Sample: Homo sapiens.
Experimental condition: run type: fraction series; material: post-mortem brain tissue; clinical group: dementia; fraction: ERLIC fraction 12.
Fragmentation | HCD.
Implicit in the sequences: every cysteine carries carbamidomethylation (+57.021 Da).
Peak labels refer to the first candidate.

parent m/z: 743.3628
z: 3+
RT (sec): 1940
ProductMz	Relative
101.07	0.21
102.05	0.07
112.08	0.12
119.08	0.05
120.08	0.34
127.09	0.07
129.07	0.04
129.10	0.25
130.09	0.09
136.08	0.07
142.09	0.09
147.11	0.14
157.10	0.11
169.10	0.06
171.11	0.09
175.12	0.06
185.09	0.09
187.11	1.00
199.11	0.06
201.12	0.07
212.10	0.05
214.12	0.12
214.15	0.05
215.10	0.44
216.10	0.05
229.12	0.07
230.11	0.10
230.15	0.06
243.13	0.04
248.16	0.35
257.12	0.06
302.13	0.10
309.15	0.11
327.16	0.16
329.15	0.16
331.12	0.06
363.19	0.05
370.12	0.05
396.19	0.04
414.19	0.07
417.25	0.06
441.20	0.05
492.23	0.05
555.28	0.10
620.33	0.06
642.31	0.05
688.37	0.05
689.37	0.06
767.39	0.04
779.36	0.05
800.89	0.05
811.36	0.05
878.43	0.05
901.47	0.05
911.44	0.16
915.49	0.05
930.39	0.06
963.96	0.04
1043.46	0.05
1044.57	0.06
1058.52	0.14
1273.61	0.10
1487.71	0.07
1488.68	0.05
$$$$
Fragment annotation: {"101.07": "immonium Q", "102.05": "immonium E", "120.08": "immonium F", "129.10": "y(1)-H2O", "130.09": "y(1)-NH3", "147.11": "y(1)", "157.10": "internal SP-CO", "171.11": "internal PT-CO", "185.09": "internal SP", "187.11": "a(2)", "199.11": "internal PT", "201.12": "internal ID-CO", "212.10": "internal TQ-H2O", "215.10": "b(2)", "229.12": "internal ID", "230.11": "internal TQ", "230.15": "y(2)-H2O", "248.16": "y(2)", "302.13": "b(3)", "309.15": "internal PTQ-H2O", "327.16": "internal PTQ", "363.19": "y(3)", "492.23": "y(4)", "555.28": "internal PTQID", "620.33": "y(5)", "767.39": "y(6)", "800.89": "y(14)(2+)", "911.44": "y(8)", "963.96": "y(17)(2+)", "1058.52": "y(9)", "1273.61": "y(11)", "1487.71": "y(13)"}
Proposed peptide: DVSPTQIDVSQFGSFKEDTK (prob. 99%)
Calculated monoisotopic mass: 2227.0645 Da; Matched intensity: 71%; Backbone bonds with an ion: 13 of 19; Organism: Homo sapiens; Precursor neutral mass: 2227.067 Da